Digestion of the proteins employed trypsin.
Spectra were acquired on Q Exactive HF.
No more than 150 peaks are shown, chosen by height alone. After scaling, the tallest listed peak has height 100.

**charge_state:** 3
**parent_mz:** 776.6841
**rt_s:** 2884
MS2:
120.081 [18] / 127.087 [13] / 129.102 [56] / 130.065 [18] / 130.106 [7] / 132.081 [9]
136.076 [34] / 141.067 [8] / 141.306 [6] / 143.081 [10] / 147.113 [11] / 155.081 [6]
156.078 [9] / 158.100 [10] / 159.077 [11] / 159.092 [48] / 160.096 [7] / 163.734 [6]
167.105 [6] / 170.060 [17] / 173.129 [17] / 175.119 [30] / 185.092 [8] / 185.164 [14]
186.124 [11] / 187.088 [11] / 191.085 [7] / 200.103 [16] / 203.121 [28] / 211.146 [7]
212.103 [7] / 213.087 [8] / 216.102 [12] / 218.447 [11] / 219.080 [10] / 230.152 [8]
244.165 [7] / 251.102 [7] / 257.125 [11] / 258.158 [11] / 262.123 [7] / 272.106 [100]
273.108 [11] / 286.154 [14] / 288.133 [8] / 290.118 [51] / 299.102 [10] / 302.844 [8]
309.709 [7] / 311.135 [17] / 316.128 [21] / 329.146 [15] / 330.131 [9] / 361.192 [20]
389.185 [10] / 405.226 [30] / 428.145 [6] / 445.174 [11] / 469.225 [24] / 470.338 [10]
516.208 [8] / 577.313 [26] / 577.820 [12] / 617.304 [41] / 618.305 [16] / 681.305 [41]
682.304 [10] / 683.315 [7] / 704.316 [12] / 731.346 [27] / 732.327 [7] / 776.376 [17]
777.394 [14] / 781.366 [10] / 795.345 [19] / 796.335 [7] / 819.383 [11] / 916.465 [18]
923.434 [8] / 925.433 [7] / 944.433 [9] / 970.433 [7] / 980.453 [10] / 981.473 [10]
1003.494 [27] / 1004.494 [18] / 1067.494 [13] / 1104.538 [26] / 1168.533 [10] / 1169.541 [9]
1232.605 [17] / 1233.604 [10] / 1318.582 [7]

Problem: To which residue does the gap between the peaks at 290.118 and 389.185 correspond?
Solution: A gap of 99.067 fits valine (V), residue mass 99.068.

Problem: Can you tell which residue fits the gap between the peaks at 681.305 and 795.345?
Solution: The gap amounts to 114.040; the matching residue is asparagine (N) at residue mass 114.043.

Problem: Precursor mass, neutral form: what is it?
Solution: It is 2327.030 Da, since (m/z − 1.00728) × 3 gives that value.

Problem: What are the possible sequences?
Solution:
#1 ASMVWEEAQQTSGKNPDFM[Oxidation]R, probability 99%

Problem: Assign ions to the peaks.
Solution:
immonium F: 120.081
b2-H2O: 141.067
b2: 159.077
immonium W: 159.092
immonium W M+1: 160.096
y1: 175.119
y2-CH4SO: 258.158
a3: 262.123
b3-H2O: 272.106
b3-H2O M+1: 273.108
b3: 290.118
internal EAQ-H2O: 311.135
internal EAQ: 329.146
internal EEA: 330.131
a4: 361.192
b4: 389.185
y3-CH4SO: 405.226
internal WEE: 445.174
y3: 469.225
internal WEEA: 516.208
y5-CH4SO: 617.304
y5-CH4SO M+1: 618.305
y5: 681.305
y5 M+1: 682.304
b6: 704.316
y6-CH4SO: 731.346
y6: 795.345
y8-CH4SO: 916.465
y7: 923.434
y16++: 970.433
y8: 980.453
y9-CH4SO: 1003.494
y9-CH4SO M+1: 1004.494
y9: 1067.494
y10-CH4SO: 1104.538
y10: 1168.533
y10 M+1: 1169.541
y11-CH4SO: 1232.605
y11-CH4SO M+1: 1233.604